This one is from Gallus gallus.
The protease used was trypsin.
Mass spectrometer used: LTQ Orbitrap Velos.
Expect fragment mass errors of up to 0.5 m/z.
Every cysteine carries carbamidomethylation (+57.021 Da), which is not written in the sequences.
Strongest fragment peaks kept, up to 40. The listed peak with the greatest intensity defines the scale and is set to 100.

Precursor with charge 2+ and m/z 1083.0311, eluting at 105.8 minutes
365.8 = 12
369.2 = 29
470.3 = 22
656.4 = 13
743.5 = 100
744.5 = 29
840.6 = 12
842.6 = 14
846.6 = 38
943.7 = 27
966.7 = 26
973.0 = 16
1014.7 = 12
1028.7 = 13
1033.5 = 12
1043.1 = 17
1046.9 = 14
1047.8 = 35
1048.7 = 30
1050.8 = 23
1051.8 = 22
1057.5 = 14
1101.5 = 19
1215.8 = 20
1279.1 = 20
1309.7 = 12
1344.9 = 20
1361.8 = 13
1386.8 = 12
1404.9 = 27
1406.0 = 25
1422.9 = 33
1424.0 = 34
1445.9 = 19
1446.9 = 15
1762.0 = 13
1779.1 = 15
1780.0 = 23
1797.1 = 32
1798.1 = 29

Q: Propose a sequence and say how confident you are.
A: GISFSDITENSATVSWTPPR
Confidence: confident

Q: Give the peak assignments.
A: 369.2 [y3], 470.3 [y4], 656.4 [y5], 743.5 [y6], 744.5 [y6 M+1], 842.6 [y7], 943.7 [y8], 1014.7 [y9], 1101.5 [y10], 1215.8 [y11], 1344.9 [y12], 1404.9 [b14-H2O], 1406.0 [b14-H2O M+1], 1422.9 [b14], 1424.0 [b14 M+1], 1445.9 [y13], 1446.9 [y13 M+1], 1779.1 [b17-H2O], 1780.0 [b17-NH3], 1797.1 [b17], 1798.1 [b17 M+1]

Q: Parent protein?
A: Tenascin (TNC, P10039), residues 1322 to 1341 (not unique: other genes encoding it, 2).

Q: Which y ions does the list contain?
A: y3, y4, y5, y6, y7, y8, y9, y10, y11, y12 and y13.

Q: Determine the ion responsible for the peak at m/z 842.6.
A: You are looking at y7 at m/z 842.6, which corresponds to the last 7 residues (VSWTPPR), charge 1+.